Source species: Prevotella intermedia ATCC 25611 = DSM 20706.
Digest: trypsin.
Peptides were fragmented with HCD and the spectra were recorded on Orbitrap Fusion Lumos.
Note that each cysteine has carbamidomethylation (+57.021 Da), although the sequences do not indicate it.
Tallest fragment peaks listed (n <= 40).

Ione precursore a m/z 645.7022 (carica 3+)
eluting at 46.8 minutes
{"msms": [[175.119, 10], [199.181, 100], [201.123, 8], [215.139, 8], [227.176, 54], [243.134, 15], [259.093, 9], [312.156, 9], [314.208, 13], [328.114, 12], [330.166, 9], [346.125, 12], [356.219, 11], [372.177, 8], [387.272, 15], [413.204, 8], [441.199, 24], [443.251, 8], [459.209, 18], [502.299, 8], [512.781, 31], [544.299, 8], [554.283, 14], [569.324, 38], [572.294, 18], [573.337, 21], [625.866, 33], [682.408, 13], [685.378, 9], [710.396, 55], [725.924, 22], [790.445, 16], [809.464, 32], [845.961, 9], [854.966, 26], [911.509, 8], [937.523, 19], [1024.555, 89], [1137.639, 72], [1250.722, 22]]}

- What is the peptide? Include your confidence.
  ILEESLIISQVHADLVR, probability 99%

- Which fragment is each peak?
  a2 at 199.181, y9 at 1024.555, y10 at 1137.639, y6 at 710.396, b2 at 227.176, y10 2+ at 569.324, y11 2+ at 625.866, y7 at 809.464, y9 2+ at 512.781, y15 2+ at 854.966, y11 at 1250.722, y13 2+ at 725.924, y5 at 573.337, y8 at 937.523, internal LEES at 459.209, b5 at 572.294, y14 2+ at 790.445, internal LE at 243.134, y3 at 387.272, b5-H2O at 554.283, y12 2+ at 682.408, internal SLI at 314.208, internal EES-H2O at 328.114, internal EES at 346.125, b3 at 356.219, y1 at 175.119, internal ESL at 330.166, internal EE at 259.093, internal ESL-H2O at 312.156, y15-H2O 2+ at 845.961, b6 at 685.378, y4 at 502.299, internal ESLI at 443.251, y16 2+ at 911.509, internal SL at 201.123, internal LEE at 372.177, a5 at 544.299, internal LE-CO at 215.139

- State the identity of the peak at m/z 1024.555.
  m/z 1024.555, ion y9, the last 9 residues (SQVHADLVR), charge 1+.

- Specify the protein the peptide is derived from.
  Crp/Fnr family transcriptional regulator (CLI71_08375, A0A0H5B0K2), residues 133 to 149; number of other genes with the same peptide: 1.